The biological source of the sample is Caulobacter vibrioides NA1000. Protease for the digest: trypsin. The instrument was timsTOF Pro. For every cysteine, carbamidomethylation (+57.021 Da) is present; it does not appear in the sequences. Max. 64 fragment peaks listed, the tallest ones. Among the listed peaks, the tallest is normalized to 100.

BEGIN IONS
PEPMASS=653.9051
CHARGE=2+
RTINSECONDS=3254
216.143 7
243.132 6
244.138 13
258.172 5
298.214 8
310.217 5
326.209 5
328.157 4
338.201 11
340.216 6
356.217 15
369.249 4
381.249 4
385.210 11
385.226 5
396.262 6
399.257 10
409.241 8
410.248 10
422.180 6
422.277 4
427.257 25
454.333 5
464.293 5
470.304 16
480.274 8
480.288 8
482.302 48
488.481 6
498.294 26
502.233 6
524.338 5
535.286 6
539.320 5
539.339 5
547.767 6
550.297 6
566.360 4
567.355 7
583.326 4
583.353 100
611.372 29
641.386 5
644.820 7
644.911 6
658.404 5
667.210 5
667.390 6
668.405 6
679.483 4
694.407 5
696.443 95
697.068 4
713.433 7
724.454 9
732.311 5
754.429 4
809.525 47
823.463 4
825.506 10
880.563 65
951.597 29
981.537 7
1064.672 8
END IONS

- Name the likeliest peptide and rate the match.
  EILAALLTPPLR
Chance of being right: 99%

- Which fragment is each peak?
  583.353 = y5, 696.443 = y6, 880.563 = y8, 482.302 = y4, 809.525 = y7, 611.372 = b6, 951.597 = y9, 498.294 = b5, 427.257 = b4, 356.217 = b3, 338.201 = b3-H2O, 399.257 = a4, 825.506 = b8, 724.454 = b7, 409.241 = b4-H2O, 480.288 = b5-H2O, 1064.672 = y10, 298.214 = ILA internal, 396.262 = y7-H2O++, 243.132 = b2, 644.911 = precursor-H2O++, 340.216 = y6-NH3++, 464.293 = y4-H2O, 524.338 = y10-NH3++, 369.249 = ILAA internal

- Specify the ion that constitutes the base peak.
  m/z 583.353 corresponds to y5, i.e. the last 5 residues (TPPLR), charge 1+.